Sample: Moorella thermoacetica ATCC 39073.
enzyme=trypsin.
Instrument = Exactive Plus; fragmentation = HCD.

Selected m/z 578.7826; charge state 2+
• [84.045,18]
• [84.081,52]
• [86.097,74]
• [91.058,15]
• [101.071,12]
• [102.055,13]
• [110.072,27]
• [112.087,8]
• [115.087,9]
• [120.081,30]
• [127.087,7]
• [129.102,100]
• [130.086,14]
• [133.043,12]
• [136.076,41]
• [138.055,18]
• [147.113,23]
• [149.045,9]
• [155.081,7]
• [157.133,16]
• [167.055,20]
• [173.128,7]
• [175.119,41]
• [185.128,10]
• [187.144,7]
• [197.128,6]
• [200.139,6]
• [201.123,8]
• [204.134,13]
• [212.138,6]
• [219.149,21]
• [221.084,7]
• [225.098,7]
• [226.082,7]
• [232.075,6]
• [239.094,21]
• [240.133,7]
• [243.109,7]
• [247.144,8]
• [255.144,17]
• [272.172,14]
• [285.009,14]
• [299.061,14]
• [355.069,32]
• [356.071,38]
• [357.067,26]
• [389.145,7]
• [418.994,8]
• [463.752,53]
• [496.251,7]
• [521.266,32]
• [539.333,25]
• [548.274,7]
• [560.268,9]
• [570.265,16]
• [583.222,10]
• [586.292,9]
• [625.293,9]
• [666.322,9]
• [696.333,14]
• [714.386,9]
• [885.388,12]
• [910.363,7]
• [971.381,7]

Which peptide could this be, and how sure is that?
1. DDC[Carbamidomethyl]ARPGLPR (almost certain, 98%)

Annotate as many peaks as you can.
86.10 immonium L/I, 463.75 y8²⁺, 175.12 y1, 521.27 y9²⁺, 539.33 y5, 255.14 y2-NH3, 570.27 precursor-NH3²⁺, 272.17 y2, 885.39 b8, 133.04 immonium C(cam), 112.09 immonium R-NH3

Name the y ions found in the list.
y1, y2, y5, y8 and y9.